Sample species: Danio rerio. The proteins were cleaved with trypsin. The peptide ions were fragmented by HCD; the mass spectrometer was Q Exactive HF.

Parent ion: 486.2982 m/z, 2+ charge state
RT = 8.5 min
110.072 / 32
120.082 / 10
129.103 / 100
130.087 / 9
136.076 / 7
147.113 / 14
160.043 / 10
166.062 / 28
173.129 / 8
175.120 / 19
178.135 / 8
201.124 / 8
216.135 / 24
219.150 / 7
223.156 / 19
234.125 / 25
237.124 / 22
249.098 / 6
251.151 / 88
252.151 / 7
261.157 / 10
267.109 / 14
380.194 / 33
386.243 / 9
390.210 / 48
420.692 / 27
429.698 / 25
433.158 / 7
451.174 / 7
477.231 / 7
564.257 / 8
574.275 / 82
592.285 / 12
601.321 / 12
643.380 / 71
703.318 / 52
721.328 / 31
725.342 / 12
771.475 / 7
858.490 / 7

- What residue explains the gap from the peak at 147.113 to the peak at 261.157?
  Gap: 114.044 | Match: asparagine (N) | Residue mass: 114.043

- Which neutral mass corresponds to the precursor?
  970.582 Da, from (m/z − 1.00728) × 2.

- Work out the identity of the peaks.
  129.10 y1-H2O; 130.09 y1-NH3; 147.11 y1; 173.13 a2; 201.12 b2; 261.16 y2; 386.24 y7++; 643.38 y6; 771.48 y7

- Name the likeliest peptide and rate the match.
  1) LSKPATLNK 0.99